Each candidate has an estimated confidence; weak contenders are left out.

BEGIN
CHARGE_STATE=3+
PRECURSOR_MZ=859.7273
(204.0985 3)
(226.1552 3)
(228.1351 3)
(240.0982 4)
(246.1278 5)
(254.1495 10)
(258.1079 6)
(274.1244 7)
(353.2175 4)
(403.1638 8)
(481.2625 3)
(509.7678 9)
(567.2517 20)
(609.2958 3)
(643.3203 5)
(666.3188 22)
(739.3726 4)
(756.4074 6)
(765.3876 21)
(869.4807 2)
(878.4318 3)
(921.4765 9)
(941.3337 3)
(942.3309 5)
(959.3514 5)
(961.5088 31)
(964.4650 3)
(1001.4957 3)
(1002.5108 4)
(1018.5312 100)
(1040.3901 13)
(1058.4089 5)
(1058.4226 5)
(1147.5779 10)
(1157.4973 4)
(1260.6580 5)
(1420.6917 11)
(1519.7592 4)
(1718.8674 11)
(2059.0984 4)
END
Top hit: EQWDDGNNVVC(cam)LEPGVVVGYD(cam)R
Est. probability: 70%
Lower-ranked matches: -
Precursor neutral mass: 2576.160 Da
Assigned peaks:
567.2517	y4
666.3188	y5 +V
765.3876	y6 +V
921.4765	y8 +GV
1018.5312	y9 +P
509.7678	y9^2
1147.5779	y10 +E
1260.6580	y11 +L
1420.6917	y12 +C(cam)
1519.7592	y13 +V
258.1079	b2 +EQ
959.3514	b8
1058.4226	b9 +V
1157.4973	b10 +V
1001.4957	y9-NH3
240.0982	b2-H2O
941.3337	b8-H2O
942.3309	b8-NH3
246.1278	C(cam)L-CO internal
254.1495	PGV internal
274.1244	C(cam)L internal
353.2175	PGVV internal
403.1638	C(cam)LE internal

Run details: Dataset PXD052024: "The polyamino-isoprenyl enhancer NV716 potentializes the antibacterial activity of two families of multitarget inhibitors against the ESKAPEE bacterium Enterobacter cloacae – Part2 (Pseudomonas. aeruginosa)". organism=Pseudomonas aeruginosa BWHPSA046. Sample conditions: strain: PAO1; material: total cell lysate; extract: streptavidin enrichment of desthiobiotin-clicked proteins. The peptides result from digestion with trypsin. These spectra were measured on Q Exactive Plus. Multiply charged fragments may be listed at their singly charged m/z, since the data were charge-deconvoluted.